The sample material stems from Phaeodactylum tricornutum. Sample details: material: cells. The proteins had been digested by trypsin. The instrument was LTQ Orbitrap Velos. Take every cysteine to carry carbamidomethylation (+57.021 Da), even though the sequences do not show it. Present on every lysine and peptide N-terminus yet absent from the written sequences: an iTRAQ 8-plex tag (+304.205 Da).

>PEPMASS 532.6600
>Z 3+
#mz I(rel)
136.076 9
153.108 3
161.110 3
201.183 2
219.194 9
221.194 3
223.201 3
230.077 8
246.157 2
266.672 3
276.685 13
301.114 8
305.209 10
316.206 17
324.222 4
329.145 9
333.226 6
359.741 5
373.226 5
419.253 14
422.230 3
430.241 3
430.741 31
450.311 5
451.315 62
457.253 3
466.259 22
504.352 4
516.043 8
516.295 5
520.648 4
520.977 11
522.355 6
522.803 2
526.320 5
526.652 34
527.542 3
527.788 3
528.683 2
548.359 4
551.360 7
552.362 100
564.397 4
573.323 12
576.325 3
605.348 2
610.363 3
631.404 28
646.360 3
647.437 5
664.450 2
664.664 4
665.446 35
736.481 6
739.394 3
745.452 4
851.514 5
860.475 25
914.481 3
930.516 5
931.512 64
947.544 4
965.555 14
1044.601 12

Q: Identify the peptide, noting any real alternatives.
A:
1) NIVNDALTK (near certain)

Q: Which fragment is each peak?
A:
230.077 int. ND
276.685 y2^2+
301.114 int. NDA
305.209 whole tag
324.222 y3-18^2+
329.145 int. VND
333.226 y3^2+
359.741 y4-18^2+
419.253 b1
451.315 y1
526.652 precursor-18^3+
552.362 y2
631.404 b3
647.437 y3-18
665.446 y3
736.481 y4
745.452 b4
851.514 y5
860.475 b5
914.481 b6-17
931.512 b6
947.544 y6-18
965.555 y6
1044.601 b7

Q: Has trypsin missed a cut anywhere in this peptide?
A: Zero.

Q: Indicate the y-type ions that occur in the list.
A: y1, y2, y3, y4, y5 and y6.

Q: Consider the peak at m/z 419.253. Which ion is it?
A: The peak at m/z 419.253 is assigned to b1, which represents the first residue (N), charge 1+.

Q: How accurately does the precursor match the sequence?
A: Error in ppm: +4.9 (calculated m/z 532.6574).